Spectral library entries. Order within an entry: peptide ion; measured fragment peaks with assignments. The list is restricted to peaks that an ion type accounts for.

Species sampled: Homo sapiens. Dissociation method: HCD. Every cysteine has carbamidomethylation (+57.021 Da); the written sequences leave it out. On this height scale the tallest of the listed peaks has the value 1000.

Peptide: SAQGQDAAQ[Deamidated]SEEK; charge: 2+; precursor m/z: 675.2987
[
(101.07, 804) [imm. Q]
(131.08, 441) [a2]
(159.08, 384) [b2]
(186.09, 111) [internal QG]
(258.15, 77) [y2-H2O]
(276.16, 135) [y2]
(492.23, 361) [y4]
(587.26, 348) [y11-H2O++]
(621.28, 104) [y5]
(692.31, 302) [y6]
(763.35, 354) [y7]
(878.38, 557) [y8]
(1006.44, 123) [y9]
(1063.46, 1000) [y10]
(1174.49, 118) [y11-NH3]
]
Estimated confidence: high, 99%

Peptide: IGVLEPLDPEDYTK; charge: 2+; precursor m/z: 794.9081
[
(129.10, 50) [y1-H2O]
(136.08, 48) [imm. Y]
(147.11, 19) [y1]
(171.11, 105) [b2]
(183.15, 34) [internal PL-CO]
(185.17, 33) [internal VL-CO]
(211.14, 16) [internal PL]
(213.16, 49) [internal VL]
(215.14, 46) [internal LE-CO]
(227.10, 16) [internal EP]
(242.19, 17) [a3]
(243.13, 152) [internal LE]
(248.16, 27) [y2]
(270.18, 419) [b3]
(326.17, 65) [internal PLD]
(342.13, 61) [internal DPE]
(342.20, 14) [internal VLE]
(355.27, 90) [a4]
(383.27, 51) [b4]
(399.22, 214) [internal GVLE]
(411.22, 49) [y3]
(457.16, 15) [internal DPED]
(484.31, 90) [a5]
(505.19, 38) [internal PEDY]
(512.31, 60) [b5]
(526.25, 50) [y4]
(539.26, 182) [y9++]
(552.26, 15) [internal PLDPE]
(606.24, 32) [internal PEDYT]
(667.30, 58) [internal PLDPED]
(734.34, 35) [y6-H2O]
(752.34, 711) [y6]
(867.37, 116) [y7]
(980.46, 49) [y8]
(1059.50, 31) [y9-H2O]
(1077.51, 1000) [y9]
(1188.55, 90) [y10-H2O]
(1206.56, 182) [y10]
(1319.63, 99) [y11]
]
Estimated confidence: high, 99%